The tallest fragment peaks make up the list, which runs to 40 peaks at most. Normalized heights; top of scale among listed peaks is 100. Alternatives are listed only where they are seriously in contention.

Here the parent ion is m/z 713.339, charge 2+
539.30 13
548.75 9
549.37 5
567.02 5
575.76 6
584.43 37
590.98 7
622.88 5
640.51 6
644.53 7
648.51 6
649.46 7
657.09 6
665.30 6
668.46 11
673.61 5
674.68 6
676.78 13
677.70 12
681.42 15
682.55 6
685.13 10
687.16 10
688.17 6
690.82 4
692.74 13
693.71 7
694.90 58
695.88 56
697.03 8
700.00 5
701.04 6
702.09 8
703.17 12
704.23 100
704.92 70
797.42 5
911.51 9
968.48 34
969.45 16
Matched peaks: {"y4": 539.30, "y9^2": 548.75, "y10^2": 584.43, "y5": 668.46, "parent-18^2": 704.23, "y6": 797.42, "y7": 911.51, "y8": 968.48, "y8 iso1": 969.45}
Best candidate: EEAKGNEEHVQR [99%]
Modifications: none
Formula: C57H92N20O23
Monoisotopic mass: 1424.6644 Da
Backbone bonds with an ion: 7 of 11
From protein: 14-3-3-like protein (P52908)
Location: 73-84
Species: Chlamydomonas reinhardtii
Neutral mass: 1424.663 Da
Residues the ladder does not order: H9-R12

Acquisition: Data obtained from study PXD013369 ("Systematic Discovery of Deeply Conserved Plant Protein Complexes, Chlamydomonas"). The sample is from Chlamydomonas reinhardtii. Experimental condition: run type: fraction series; material: whole cells; fraction: 50. Proteins were subjected to digestion with trypsin. The data were collected using CID fragmentation. MS2 resolution: low (0.5 m/z tolerance).